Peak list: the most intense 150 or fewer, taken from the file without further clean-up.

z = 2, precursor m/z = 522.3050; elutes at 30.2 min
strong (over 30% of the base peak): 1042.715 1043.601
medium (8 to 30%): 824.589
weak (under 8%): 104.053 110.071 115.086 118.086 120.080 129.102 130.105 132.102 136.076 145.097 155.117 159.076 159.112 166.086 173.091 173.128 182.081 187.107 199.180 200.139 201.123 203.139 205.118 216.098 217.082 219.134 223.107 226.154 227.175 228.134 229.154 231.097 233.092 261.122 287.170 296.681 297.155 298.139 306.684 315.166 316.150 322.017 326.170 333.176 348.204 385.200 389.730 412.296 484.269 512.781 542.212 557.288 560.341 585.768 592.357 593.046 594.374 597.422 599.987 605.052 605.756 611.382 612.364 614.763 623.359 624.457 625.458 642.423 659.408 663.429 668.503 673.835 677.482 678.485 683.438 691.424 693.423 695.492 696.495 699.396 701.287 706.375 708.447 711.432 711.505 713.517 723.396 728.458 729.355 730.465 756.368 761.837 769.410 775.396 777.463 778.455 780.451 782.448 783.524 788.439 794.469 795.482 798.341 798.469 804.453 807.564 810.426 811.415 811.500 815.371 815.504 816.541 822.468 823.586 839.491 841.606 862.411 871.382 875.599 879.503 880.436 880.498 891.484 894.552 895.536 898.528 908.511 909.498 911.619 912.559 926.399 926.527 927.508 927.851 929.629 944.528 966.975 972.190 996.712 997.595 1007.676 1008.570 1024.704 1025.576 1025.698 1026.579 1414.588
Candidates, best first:
  MPRVKVQSV, probability 0.90
Modified residues: none
Precursor mass error: -0.3 ppm
Intensity explained: 46%
Bonds covered: 8 of 8
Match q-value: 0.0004
From protein: Exosome RNA helicase MTR4 (MTREX, P42285)
Residues: 96-104
Organism: Homo sapiens
Residues the ladder does not order: none
Assigned peaks: 1043.601 = prec | 926.527 = b8 | 839.491 = b7 | 822.468 = b7-NH3 | 711.432 = b6 | 912.559 = y8 | 908.511 = b8-H2O | 693.423 = b6-H2O | 612.364 = b5 | 205.118 = y2 | 315.166 = y3-H2O | 895.536 = y8-NH3 | 815.504 = y7 | 683.438 = a6 | 333.176 = y3 | 898.528 = a8 | 484.269 = b4 | 316.150 = y3-NH3 | 118.086 = y1 | 385.200 = b3 | 811.500 = a7 | 104.053 = imm M | 560.341 = y5 | 187.107 = y2-H2O | 909.498 = b8-NH3 | 659.408 = y6 | 894.552 = y8-H2O | 306.684 = b5++

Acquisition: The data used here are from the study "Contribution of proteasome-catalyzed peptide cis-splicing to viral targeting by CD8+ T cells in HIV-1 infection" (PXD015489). In terms of species, the sample is from Homo sapiens. The study asks whether proteasome-catalyzed peptide cis-splicing generates HLA class I-bound HIV-1 epitopes on infected cells. HLA-I peptides were immunoprecipitated from HIV-1-infected and uninfected human cell lines (C8166 T cells and CD4.221 single HLA allele transfectants) and sequenced de novo by LC-MS/MS to find spliced viral peptides. The sample: strain: C8166; material: T cell line cells; treatment: uninfected; extract: HLA class I-bound peptides (W6/32 immunoprecipitation). Prep note: protease digestion skipped. The spectra were recorded on Orbitrap Fusion Lumos.